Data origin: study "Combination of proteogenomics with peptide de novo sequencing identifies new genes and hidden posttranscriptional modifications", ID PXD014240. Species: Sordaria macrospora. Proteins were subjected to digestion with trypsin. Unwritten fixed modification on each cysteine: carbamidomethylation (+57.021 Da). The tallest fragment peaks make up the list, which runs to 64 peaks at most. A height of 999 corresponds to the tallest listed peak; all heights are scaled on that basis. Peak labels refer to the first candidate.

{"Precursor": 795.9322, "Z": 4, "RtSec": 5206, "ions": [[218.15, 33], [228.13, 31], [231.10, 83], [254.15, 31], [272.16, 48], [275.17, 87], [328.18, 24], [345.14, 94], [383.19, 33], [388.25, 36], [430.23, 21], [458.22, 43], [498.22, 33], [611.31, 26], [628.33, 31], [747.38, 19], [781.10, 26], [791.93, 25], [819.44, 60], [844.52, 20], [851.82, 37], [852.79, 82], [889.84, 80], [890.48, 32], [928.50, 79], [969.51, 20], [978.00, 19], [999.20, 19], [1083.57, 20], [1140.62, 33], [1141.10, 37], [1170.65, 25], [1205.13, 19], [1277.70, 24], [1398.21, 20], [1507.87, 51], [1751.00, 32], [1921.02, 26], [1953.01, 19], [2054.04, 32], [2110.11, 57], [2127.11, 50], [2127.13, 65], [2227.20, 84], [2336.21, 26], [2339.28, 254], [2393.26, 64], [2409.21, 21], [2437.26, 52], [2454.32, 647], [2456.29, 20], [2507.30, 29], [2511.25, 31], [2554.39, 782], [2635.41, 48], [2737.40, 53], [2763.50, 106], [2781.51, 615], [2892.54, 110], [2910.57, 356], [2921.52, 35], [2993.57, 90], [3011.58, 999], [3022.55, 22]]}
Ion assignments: 218.15 is y2, 275.17 is y3, 388.25 is y4, 844.52 is y8, 1507.87 is y14, 1751.00 is y16, 2127.13 is y19, 2339.28 is y21, 2454.32 is y22, 272.16 is b3, 628.33 is b6, 969.51 is b26³⁺, 1140.62 is y11-NH3, 2110.11 is y19-NH3, 2437.26 is y22-NH3, 2763.50 is y25-NH3, 2892.54 is y26-NH3, 2993.57 is y27-NH3, 254.15 is b3-H2O, 383.19 is b4-H2O, 498.22 is b5-NH3, 611.31 is b6-NH3, 328.18 is internal LVD, 345.14 is internal TEN, 458.22 is internal TENL
Likeliest peptide: AVTENLVDLVW(+3.99)GESRPPRPSEPVFLLGAK
Posterior probability: 0.35